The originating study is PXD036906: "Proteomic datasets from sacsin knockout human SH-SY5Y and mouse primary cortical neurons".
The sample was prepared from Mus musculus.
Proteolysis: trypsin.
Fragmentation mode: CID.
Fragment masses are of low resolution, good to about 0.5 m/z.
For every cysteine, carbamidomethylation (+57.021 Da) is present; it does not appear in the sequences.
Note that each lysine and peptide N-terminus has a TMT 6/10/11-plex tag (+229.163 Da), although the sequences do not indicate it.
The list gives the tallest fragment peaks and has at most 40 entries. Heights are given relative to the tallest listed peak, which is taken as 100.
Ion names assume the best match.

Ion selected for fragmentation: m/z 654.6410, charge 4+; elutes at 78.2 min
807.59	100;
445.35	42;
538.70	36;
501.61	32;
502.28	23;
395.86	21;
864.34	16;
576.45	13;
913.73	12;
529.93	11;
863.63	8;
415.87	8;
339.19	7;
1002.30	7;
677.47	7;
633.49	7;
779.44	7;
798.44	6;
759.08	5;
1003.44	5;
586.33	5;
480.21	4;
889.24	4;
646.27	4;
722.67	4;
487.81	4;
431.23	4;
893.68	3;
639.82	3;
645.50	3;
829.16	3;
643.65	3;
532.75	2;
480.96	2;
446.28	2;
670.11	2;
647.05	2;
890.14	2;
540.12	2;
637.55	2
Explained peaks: 339.19 b(3)++; 395.86 b(4)++; 445.35 b(5)++; 480.21 y(4)++; 501.61 b(6)++; 529.93 y(5)++; 538.70 y(10)+++; 540.12 b(2)+; 576.45 y(11)+++; 586.33 y(6)++; 722.67 b(10)++; 779.44 b(11)++; 807.59 y(10)++; 864.34 y(11)++; 889.24 b(5)+; 890.14 b(5)+ isotope; 913.73 y(12)++; 1002.30 b(6)+; 1003.44 b(6)+ isotope
Peptide call: YFHLVLPTDELVEPKK [confident]
Mods: only the fixed ones
Formula: C116[13C]12H202N23[15N]3O31
Mass error: +0.2 ppm
Intensity explained: 76%
Cleavages seen: 8 of 15
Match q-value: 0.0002
Protein match: Plexin-D1 (Plxnd1, Q3UH93)
Protein positions: 1673-1688
Taxon: Mus musculus
Stretches of unproven order: Y1-F2, P7-E10, E13-K16